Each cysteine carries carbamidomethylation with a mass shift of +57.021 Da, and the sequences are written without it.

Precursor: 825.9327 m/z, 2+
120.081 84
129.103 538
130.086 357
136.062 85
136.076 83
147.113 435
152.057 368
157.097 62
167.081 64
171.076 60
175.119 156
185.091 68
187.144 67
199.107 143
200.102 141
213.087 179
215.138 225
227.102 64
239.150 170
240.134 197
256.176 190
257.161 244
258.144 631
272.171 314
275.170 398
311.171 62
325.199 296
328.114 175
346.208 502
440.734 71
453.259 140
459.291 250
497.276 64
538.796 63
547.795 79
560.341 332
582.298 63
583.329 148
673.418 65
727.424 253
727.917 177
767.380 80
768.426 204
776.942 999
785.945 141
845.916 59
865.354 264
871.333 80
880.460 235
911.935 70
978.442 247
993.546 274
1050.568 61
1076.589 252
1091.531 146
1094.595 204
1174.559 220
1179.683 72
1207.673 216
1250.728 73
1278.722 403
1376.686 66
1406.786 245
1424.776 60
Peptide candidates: {"RVS[Phospho]QEANLLTLAQK": "99%"}
Mods: phosphorylation on S3
Elemental formula: C67H120N21O25P
Precursor mass error: +0.4 ppm
Share of listed intensity explained: 70%
Bond coverage: 8 of 13
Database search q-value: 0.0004
From protein: Mitotic deacetylase associated SANT domain protein (Mideas, E9Q2I4)
Position in protein: 454-467
Residues the ladder does not order: R1-V2, S3-N7
Peak identities: y(1) (147.113) | y(2) (275.170) | y(3) (346.208) | y(4) (459.291) | y(5) (560.341) | y(6) (673.418) | b(2) (256.176) | b(7) (865.354) | b(8) (978.442) | b(9) (1091.531) | b(12) (1376.686) | y(1)-H2O (129.103) | y(1)-NH3 (130.086) | y(2)-H2O (257.161) | y(2)-NH3 (258.144) | b(2)-NH3 (239.150) | b(3)-H3PO4 (325.199) | b(4)-H3PO4 (453.259) | b(5)-H3PO4 (582.298) | b(7)-H3PO4 (767.380) | b(8)-H3PO4 (880.460) | b(8)-H3PO4²⁺ (440.734) | b(9)-H3PO4 (993.546) | b(9)-H3PO4²⁺ (497.276) | b(10)-H3PO4 (1094.595) | b(10)-H2O (1174.559) | b(10)-H3PO4²⁺ (547.795) | b(11)-H3PO4 (1207.673) | b(12)-H3PO4 (1278.722) | b(13)-H3PO4 (1406.786) | prec-H3PO4²⁺ (776.942) | internal LT-CO (187.144) | internal AQ (200.102) | internal LT (215.138)

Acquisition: Source species: Mus musculus. The sample: material: CD11b+ myeloid bone marrow cells; genotype: Ptpn11 D61G heterozygous; time: 2 h; medium: serum-free medium; extract: TiO2-enriched phosphopeptides. Proteolytic enzyme: trypsin. Mass spectrometer: Q Exactive.